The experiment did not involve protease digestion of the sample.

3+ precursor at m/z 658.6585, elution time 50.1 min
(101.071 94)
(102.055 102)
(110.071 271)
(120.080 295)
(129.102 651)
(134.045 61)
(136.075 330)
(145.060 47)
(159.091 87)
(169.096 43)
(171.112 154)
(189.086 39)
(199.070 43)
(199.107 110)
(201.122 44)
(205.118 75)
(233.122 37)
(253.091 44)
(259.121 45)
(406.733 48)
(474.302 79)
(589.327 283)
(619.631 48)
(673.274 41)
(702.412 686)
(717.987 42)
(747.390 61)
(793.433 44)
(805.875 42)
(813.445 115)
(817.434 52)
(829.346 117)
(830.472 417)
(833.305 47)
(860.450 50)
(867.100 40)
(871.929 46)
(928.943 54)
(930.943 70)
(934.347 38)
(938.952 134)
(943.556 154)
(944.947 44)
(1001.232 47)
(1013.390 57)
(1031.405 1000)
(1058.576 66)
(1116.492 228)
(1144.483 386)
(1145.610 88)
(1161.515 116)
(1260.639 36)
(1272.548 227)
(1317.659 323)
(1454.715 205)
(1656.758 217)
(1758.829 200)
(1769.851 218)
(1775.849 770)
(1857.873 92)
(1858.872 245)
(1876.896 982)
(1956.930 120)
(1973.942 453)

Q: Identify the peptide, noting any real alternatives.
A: PTGTYHGDSDLQLDRISV [99%]

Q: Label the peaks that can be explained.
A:
1031.405  b10
1876.896  y17
1775.849  y16
702.412  y6
1973.942  precursor
830.472  y7
1144.483  b11
136.075  imm. Y
1317.659  y12
589.327  y5
110.071  imm. H
1858.872  y17-H2O
1116.492  a11
1272.548  b12
1769.851  b16
1656.758  b15
1454.715  y13
1758.829  y16-NH3
171.112  a2
943.556  y8
938.952  y17^2
829.346  b8
813.445  y7-NH3
199.107  b2
101.071  imm. Q
1145.610  y10
474.302  y4
205.118  y2
1058.576  y9
1013.390  b10-H2O
928.943  b17^2
406.733  y7-H2O^2
201.122  int. IS
1260.639  y11

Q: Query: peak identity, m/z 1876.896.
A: m/z: 1876.896 | Ion: y17 | Description: the last 17 residues (TGTYHGDSDLQLDRISV), charge 1+